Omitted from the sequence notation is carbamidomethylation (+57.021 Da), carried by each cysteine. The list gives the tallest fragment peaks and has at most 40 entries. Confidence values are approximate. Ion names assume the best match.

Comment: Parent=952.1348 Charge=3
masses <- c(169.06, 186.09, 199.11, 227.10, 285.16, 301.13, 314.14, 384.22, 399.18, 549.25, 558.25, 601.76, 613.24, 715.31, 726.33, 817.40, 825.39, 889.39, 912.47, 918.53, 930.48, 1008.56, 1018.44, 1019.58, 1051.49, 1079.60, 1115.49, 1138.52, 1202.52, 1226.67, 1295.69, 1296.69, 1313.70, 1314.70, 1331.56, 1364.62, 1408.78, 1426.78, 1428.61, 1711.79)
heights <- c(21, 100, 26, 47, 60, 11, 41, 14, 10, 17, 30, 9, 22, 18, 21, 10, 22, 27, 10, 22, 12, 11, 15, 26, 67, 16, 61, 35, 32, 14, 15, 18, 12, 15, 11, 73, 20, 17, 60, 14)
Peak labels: 613.24 y4, 726.33 y5 +I, 889.39 y6 +Y, 1018.44 y7 +E, 1115.49 y8 +P, 558.25 y8++, 1202.52 y9 +S, 601.76 y9++, 1331.56 y10 +E, 1428.61 y11 +P, 186.09 b2 +GQ, 285.16 b3 +V, 384.22 b4 +V, 1008.56 b9, 1079.60 b10 +A, 1226.67 b11 +F, 1313.70 b12 +S, 1426.78 b13 +L, 825.39 y6-CH4SO, 1051.49 y8-CH4SO, 549.25 y8-H2O++, 1138.52 y9-CH4SO, 1364.62 y11-CH4SO, 1711.79 y14-CH4SO, 169.06 b2-NH3, 1295.69 b12-H2O, 1296.69 b12-NH3, 1408.78 b13-H2O, 199.11 internal-PE-CO, 227.10 internal-PE, 314.14 internal-PES, 399.18 internal-NFH, 1314.70 b12 M+1
Shortlist:
* GQVVLLNFHAFSLPESPEYIM(ox)QM(diox)R: 0.85
Modifications: oxidation on M21 and dioxidation on M23
Precursor error: -0.1 ppm
Intensity explained: 90%
Cleavages seen: 15 of 23
Residues the ladder does not order: G1-Q2, L5-H9, M21-R24

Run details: The biological material was derived from Prevotella intermedia ATCC 25611 = DSM 20706. Proteins were cut into peptides with trypsin. MS instrument: Orbitrap Fusion Lumos.